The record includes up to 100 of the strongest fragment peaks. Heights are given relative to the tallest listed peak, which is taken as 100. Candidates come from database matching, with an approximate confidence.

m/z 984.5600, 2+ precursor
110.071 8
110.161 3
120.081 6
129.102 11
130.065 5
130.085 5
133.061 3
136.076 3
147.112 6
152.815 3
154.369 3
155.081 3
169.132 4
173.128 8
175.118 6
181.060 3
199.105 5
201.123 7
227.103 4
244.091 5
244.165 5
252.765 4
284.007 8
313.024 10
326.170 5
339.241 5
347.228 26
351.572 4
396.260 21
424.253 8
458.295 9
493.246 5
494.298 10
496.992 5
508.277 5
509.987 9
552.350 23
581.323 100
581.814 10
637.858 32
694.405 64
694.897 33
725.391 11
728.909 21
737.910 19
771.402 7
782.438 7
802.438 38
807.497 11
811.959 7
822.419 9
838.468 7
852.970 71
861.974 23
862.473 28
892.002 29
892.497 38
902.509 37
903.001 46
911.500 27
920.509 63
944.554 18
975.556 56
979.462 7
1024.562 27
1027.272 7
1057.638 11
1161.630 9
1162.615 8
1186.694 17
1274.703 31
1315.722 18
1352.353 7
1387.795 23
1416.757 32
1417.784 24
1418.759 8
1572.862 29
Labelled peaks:
immonium H	110.071
immonium F	120.081
y1-H2O	129.102
y1-NH3	130.085
y1	147.112
internal GP	155.081
internal VT-CO	173.128
internal VT	201.123
y3	347.228
b4	396.260
y4	494.298
b6	552.350
y5	581.323
b12++	637.858
y6	694.405
b14-H2O++	728.909
b14++	737.910
b8	782.438
b15-H2O++	802.438
y7	807.497
b16-H2O++	852.970
b16++	861.974
b16++ isotope	862.473
y16++	892.002
y16++ isotope	892.497
b17-H2O++	902.509
b17-NH3++	903.001
y17++	920.509
y8	944.554
precursor-H2O++	975.556
b10	1024.562
y9	1057.638
b11	1161.630
y10	1186.694
b12	1274.703
y11	1315.722
b13	1387.795
y12	1416.757
y14	1572.862
Proposed peptide: KGPLGVTEELHIISFTVK
Estimated confidence: very high
Also possible: n/a
Calculated monoisotopic mass: 1967.1092 Da
Error: -1.9 ppm
Backbone bonds with an ion: 15 of 17
Protein match: Signal transducer and activator of transcription 2 (STAT2, P52630)
Measured neutral mass: 1967.105 Da

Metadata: The analysed material came from Homo sapiens. Ions fragmented via HCD.